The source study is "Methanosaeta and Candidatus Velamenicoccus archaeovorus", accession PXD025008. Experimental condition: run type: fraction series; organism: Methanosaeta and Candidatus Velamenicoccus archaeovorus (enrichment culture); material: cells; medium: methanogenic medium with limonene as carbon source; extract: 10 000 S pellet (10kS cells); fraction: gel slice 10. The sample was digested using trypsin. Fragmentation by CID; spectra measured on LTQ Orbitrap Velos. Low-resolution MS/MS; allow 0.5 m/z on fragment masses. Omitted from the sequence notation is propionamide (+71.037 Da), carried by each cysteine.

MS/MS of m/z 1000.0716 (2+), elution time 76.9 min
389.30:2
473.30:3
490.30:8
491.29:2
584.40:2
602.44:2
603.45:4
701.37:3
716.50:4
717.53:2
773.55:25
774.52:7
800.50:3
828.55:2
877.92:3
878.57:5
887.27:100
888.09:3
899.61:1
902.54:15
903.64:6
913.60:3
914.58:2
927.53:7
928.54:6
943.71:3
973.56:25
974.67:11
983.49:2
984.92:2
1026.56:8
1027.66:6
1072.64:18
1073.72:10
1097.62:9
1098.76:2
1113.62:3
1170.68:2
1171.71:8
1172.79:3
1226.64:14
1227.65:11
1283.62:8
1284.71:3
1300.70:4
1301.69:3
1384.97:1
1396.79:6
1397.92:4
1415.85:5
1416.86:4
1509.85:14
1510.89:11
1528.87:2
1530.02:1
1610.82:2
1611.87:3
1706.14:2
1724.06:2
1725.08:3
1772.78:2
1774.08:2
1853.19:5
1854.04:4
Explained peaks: y16^2+ = 887.27; y7 = 773.55; y9 = 973.56; y10 = 1072.64; y8 = 902.54; b11 = 1226.64; b14 = 1509.85; y9 M+1 = 974.67; b11 M+1 = 1227.65; y10 M+1 = 1073.72; b10 = 1097.62; b9 = 1026.56; b12 = 1283.62; y11 = 1171.71; y4 = 490.30; b8 = 927.53; y7 M+1 = 774.52; b9 M+1 = 1027.66; b13 = 1396.79; y8 M+1 = 903.64; y13 = 1415.85; b17 = 1853.19; b13 M+1 = 1397.92; y6 = 716.50; b17 M+1 = 1854.04; y5 = 603.45; y12 = 1300.70; y13 M+1 = 1416.86; y17^2+ = 943.71; y4-NH3 = 473.30; b12 M+1 = 1284.71; y11 M+1 = 1172.79; y12 M+1 = 1301.69; a7 = 800.50; b16 M+1 = 1725.08; b15 M+1 = 1611.87; b10 M+1 = 1098.76; b16 = 1724.06; b16-H2O = 1706.14; b15 = 1610.82; b5 = 584.40; y3 = 389.30; b7 = 828.55; y14 = 1528.87; y4 M+1 = 491.29; y6 M+1 = 717.53; y14 M+1 = 1530.02
Peptide: ILPFLDEVVAEGLITLEK
P(correct): 99%
Next best: none close
Mods: none; Mass error: -0.1 ppm; Intensity explained: 88%; Measured neutral mass: 1998.129 Da; Order not fixed by the main ion series: P3-F4